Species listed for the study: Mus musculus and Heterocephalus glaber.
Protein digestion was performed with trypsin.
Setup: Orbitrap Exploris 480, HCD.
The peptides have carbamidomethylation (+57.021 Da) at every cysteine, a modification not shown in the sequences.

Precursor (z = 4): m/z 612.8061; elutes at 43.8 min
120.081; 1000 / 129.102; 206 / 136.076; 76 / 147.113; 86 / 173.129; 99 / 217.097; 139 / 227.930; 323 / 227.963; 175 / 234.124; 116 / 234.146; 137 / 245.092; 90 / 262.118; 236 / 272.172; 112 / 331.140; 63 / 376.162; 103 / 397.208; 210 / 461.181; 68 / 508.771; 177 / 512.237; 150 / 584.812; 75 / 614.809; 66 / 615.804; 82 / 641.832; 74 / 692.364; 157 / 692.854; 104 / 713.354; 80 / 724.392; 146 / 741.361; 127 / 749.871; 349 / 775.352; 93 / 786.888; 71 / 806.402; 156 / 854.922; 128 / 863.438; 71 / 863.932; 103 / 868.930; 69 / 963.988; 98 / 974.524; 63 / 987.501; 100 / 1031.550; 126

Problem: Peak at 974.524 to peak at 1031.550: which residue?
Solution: Gap 57.026: glycine (G), residue mass 57.021.

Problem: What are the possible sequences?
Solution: {"FNNFSLNLN[Deamidated]TNHGHILVDYSK": "fairly confident", "FNNFSLNLNTN[Deamidated]HGHILVDYSK": "doubtful"}

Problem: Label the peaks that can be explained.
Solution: 120.08 imm. F, 129.10 y_1-18, 136.08 imm. Y, 147.11 y_1, 234.12 a_2, 234.15 y_2, 245.09 b_2-17, 262.12 b_2, 376.16 b_3, 397.21 y_3, 512.24 y_4, 584.81 y_10^2, 641.83 y_11^2, 692.36 y_12^2, 724.39 y_6, 741.36 y_13-17^2, 749.87 y_13^2, 806.40 y_14^2, 854.92 y_15-17^2, 863.44 y_15^2, 863.93 y_15^2 iso1, 974.52 y_8, 1031.55 y_9

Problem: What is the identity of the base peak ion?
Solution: It is imm. F at m/z 120.081: the immonium ion of phenylalanine.

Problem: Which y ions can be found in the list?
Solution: y1, y2, y3, y4, y6, y8, y9, y10, y11, y12, y13, y14 and y15.

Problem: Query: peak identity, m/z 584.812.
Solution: Peak m/z 584.812 -> y_10^2: the last 10 residues (HGHILVDYSK), charge 2+.

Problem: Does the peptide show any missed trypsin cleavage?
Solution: Missed cleavages: none.